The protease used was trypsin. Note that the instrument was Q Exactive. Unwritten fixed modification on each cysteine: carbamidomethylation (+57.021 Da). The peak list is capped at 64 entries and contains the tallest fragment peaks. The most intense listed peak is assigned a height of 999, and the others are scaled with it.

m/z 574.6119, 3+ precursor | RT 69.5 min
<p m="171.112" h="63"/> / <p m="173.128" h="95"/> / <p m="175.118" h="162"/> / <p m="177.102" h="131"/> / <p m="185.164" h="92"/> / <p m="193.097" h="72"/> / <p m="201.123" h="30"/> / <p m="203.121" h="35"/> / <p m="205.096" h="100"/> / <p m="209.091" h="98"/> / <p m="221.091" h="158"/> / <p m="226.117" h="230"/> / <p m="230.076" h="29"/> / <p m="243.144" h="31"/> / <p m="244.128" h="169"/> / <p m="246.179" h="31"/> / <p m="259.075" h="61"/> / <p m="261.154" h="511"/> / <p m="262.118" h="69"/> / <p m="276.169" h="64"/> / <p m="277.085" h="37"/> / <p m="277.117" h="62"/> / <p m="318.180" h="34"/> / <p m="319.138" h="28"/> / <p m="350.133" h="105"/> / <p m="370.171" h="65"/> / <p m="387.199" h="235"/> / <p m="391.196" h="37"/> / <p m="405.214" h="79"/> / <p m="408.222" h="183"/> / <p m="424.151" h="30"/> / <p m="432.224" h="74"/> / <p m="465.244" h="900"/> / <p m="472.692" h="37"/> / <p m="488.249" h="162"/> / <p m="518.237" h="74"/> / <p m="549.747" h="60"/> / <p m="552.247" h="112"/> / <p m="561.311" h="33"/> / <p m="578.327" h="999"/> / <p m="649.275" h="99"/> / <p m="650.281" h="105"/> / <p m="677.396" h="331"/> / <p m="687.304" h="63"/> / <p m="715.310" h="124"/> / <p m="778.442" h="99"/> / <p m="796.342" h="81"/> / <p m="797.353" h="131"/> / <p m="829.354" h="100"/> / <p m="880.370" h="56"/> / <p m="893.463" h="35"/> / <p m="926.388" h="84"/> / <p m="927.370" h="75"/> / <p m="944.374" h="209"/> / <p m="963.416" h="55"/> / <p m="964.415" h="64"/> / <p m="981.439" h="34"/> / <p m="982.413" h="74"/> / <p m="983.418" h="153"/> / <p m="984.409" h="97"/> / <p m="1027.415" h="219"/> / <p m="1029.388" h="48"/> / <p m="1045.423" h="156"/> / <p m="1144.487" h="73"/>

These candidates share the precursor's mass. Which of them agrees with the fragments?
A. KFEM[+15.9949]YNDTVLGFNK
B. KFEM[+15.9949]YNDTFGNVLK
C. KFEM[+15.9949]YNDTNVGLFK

Chosen: A (KFEM[+15.9949]YNDTVLGFNK). The counts of b and y ions that match are 17 for A, 12 for B and 12 for C.

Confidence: 99%
Interpreted peaks:
m/z 171.112: int. LG
m/z 173.128: int. TV-CO
m/z 177.102: int. GF-CO
m/z 201.123: int. TV
m/z 205.096: int. GF
m/z 230.076: int. ND
m/z 243.144: y2-H2O
m/z 244.128: y2-NH3
m/z 259.075: int. EM[+15.9949]-H2O
m/z 261.154: y2
m/z 262.118: int. FN
m/z 276.169: b2
m/z 277.085: int. EM[+15.9949]
m/z 277.117: int. FE
m/z 318.180: int. LGF
m/z 319.138: int. GFN
m/z 387.199: b3-H2O
m/z 391.196: y3-NH3
m/z 405.214: b3
m/z 408.222: y3
m/z 424.151: int. FEM[+15.9949]
m/z 432.224: int. LGFN
m/z 465.244: y4
m/z 472.692: b7 2+
m/z 488.249: b4-CH4SO
m/z 552.247: b4
m/z 578.327: y5
m/z 677.396: y6
m/z 715.310: b5
m/z 778.442: y7
m/z 797.353: y13 2+
m/z 829.354: b6
m/z 893.463: y8
m/z 944.374: b7
m/z 1027.415: b8-H2O
m/z 1045.423: b8
m/z 1144.487: b9